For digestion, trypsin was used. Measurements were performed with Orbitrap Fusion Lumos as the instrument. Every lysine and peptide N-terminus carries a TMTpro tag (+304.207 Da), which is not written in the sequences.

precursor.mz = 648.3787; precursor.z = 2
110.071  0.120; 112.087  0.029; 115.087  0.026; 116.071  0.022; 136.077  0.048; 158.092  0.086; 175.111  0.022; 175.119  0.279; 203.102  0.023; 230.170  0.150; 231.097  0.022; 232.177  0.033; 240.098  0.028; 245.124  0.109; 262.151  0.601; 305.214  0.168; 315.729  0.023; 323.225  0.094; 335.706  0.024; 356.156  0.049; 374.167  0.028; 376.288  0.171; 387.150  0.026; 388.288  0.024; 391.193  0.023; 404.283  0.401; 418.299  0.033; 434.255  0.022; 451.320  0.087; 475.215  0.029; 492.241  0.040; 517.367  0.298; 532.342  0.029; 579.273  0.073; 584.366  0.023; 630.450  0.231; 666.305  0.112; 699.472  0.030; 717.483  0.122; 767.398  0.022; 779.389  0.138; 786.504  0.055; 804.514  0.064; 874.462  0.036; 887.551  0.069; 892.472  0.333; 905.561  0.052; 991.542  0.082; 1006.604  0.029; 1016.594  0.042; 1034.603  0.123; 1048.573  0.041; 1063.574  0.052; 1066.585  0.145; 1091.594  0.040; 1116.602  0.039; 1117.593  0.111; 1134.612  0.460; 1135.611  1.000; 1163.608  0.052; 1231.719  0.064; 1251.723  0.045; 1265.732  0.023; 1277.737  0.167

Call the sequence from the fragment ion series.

Precursor m/z 648.3787, charge 2+, neutral mass 1294.743 Da.

y series, reading in from the C-terminus, initial value water plus a proton (19.018):
y1 175.119: +156.101 = R
y2 262.151: +87.032 = S
y3 391.193: +129.042 = E
y4 492.241: +101.048 = T
y5 579.273: +87.032 = S
y6 666.305: +87.032 = S
y7 779.389: +113.084 = L/I
y8 892.472: +113.083 = L/I
The last y ion falls 403.28 short of MH+, which corresponds to V with the terminal +304.21

The b series is read from the N-terminus and starts from a proton (1.007):
b1 404.283: +403.276 = V with the terminal +304.21
b2 517.367: +113.084 = L/I
b3 630.450: +113.083 = L/I
b4 717.483: +87.033 = S
b5 804.514: +87.031 = S
b6 905.561: +101.047 = T
b7 1034.603: +129.042 = E
Subtracting water and the last b ion from MH+: 243.14 = a gap that fits R + S (order open)

Result: VLLSSTESR, 1294.742 Da (calculated). These steps cannot tell L from I.

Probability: 99%
Annotated peaks:
112.09,immonium R-NH3
158.09,y1-NH3
175.12,y1
203.10,TE-CO internal
231.10,TE internal
245.12,y2-NH3
262.15,y2
305.21,whole tag
374.17,y3-NH3
376.29,a1
391.19,y3
404.28,b1
475.22,y4-NH3
492.24,y4
517.37,b2
579.27,y5
630.45,b3
666.31,y6
699.47,b4-H2O
717.48,b4
779.39,y7
786.50,b5-H2O
804.51,b5
874.46,y8-H2O
887.55,b6-H2O
892.47,y8
905.56,b6
1006.60,a7
1016.59,b7-H2O
1034.60,b7